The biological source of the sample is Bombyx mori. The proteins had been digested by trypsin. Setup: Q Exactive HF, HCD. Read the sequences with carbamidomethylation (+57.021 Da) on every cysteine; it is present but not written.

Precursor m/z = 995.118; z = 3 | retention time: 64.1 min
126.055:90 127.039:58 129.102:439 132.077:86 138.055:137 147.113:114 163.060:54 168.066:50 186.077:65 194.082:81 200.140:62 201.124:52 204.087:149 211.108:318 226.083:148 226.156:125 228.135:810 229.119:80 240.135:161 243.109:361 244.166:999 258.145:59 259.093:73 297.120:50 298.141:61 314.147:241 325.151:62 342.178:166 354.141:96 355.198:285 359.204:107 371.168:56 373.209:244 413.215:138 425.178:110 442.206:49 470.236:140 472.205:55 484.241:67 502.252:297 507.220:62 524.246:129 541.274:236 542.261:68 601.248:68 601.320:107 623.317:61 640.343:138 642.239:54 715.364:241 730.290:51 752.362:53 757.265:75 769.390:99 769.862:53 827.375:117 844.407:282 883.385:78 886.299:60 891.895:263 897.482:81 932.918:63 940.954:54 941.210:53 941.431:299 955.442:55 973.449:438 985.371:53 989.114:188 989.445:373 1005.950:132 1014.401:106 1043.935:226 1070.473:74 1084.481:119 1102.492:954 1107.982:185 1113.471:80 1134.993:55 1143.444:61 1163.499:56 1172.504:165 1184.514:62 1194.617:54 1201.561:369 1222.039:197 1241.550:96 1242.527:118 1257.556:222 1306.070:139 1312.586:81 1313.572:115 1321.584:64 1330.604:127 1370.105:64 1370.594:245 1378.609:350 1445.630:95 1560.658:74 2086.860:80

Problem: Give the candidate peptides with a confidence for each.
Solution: VQNQAVEKPAENDDDEVEEENVEEPK
Posterior probability: 0.99

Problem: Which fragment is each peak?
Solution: 244.166 y2, 1102.492 y9, 228.135 b2, 129.102 y1-18, 973.449 y8, 989.445 p-17^3, 1201.561 y10, 243.109 int(QN), 1378.609 y24^2, 211.108 b2-17, 941.431 b17^2, 502.252 y4, 355.198 y3-18, 844.407 y7, 891.895 b16^2, 1370.594 b24^2, 373.209 y3, 715.364 y6, 314.147 int(NQA), 541.274 b5, 1043.935 y18^2, 1257.556 y22^2, 1222.039 y21^2, 989.114 p-18^3, 1107.982 y19^2, 342.178 b3, 1172.504 y20^2, 240.135 int(EK-18), 470.236 b4, 1306.070 b23^2, 413.215 int(NQAV), 640.343 b6, 1005.950 b18^2, 524.246 b5-17, 1330.604 y11, 226.156 y2-18, 1084.481 y9-18, 827.375 b15^2, 1313.572 y11-17, 147.113 y1, 601.320 y5, 769.390 b7, 1241.550 b22^2, 1445.630 y12, 1312.586 y11-18, 897.482 b8, 2086.860 y18, 229.119 int(VE), 883.385 b16-17^2, 1070.473 b19^2, 1560.658 y13, 259.093 int(EE), 484.241 y4-18, 1321.584 y23^2, 1370.105 y24-17^2, 932.918 b17-17^2, 325.151 b3-17, 200.140 a2, 623.317 b6-17, 298.141 int(PAE), 258.145 int(EK), 371.168 int(QNQ), 1163.499 y20-18^2, 955.442 y8-18, 1134.993 b20^2, 472.205 int(EENV), 1194.617 b11, 642.239 int(PAENDD), 752.362 b7-17, 769.862 b14^2, 201.124 int(VE-28), 442.206 int(QNQA)

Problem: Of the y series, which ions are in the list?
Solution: y1, y2, y3, y4, y5, y6, y7, y8, y9, y10, y11, y12, y13, y18, y19, y20, y21, y22, y23 and y24.

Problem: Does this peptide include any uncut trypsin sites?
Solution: Zero.

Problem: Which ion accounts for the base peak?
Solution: The peak at m/z 244.166 comes from y2, that is, the last 2 residues (PK), charge 1+.